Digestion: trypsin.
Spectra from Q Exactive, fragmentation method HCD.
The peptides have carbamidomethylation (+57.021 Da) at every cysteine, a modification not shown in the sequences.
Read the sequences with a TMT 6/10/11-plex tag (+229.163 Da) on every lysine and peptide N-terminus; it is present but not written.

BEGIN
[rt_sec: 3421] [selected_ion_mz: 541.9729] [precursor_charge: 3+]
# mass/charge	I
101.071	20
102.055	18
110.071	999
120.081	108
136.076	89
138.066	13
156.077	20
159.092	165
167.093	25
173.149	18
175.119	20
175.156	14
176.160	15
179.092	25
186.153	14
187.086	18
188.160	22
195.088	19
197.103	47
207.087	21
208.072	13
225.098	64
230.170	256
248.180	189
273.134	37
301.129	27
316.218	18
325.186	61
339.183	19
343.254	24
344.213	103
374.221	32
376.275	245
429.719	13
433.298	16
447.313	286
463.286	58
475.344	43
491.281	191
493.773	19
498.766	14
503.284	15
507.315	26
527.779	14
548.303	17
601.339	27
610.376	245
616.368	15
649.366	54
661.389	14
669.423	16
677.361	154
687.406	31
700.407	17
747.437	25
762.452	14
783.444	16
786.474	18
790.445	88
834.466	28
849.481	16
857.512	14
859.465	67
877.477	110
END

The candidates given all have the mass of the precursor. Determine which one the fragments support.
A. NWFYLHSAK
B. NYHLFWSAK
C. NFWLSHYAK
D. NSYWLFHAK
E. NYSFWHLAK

Pick C, NFWLSHYAK. Matched fragment ions of the b and y series: 4 for A, 3 for B, 11 for C, 3 for D and 3 for E.

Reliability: 99%
Fragment ions:
376.28: y1
447.31: y2
610.38: y3
747.44: y4
374.22: y4++
834.47: y5
344.21: b1
491.28: b2
677.36: b3
790.45: b4
877.48: b5
859.47: b5-H2O
498.77: b6-H2O++
316.22: a1
463.29: a2
649.37: a3
762.45: a4
849.48: a5
197.10: SH-CO internal
207.09: SH-H2O internal
225.10: SH internal
273.13: HY-CO internal
301.13: HY internal
110.07: immonium H
120.08: immonium F
136.08: immonium Y
159.09: immonium W
230.17: intact tag